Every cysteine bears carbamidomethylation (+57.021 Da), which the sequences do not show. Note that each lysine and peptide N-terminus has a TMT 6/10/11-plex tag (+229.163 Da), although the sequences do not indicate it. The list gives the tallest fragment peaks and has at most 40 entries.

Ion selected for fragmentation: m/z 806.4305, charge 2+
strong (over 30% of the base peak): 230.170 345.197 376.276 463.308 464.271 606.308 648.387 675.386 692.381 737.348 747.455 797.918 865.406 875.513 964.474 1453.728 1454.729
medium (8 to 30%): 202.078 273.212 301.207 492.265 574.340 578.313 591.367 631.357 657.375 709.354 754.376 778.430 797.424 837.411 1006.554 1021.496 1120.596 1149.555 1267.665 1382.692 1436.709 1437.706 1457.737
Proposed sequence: DFNMQVGQSK
Match confidence: 99%
Modifications: only the fixed ones
Formula: C64[13C]8H116N16[15N]2O21S
Mass error: -1.7 ppm
Intensity explained: 71%
Bond coverage: 9 of 9
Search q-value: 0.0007
Neutral mass: 1610.846 Da
Residues the ladder does not order: none
Matched peaks:
230.170	whole tag
345.197	b1
376.276	y1
463.308	y2
464.271	a2
492.265	b2
574.340	y3-NH3
578.313	a3
591.367	y3
606.308	b3
631.357	y4-NH3
648.387	y4
709.354	a4
737.348	b4
747.455	y5
797.424	parent-H2O^2+
797.918	parent-NH3^2+
837.411	a5
865.406	b5
875.513	y6
964.474	b6
1006.554	y7
1021.496	b7
1120.596	y8
1149.555	b8
1267.665	y9

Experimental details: Taxon: Chryseobacterium sp. P567. The sample: strain: WX1; material: cells; time: 24 h; medium: doxycycline degradation medium. Cleaved with trypsin. Peptides were fragmented with HCD and the spectra were recorded on Orbitrap Exploris 480.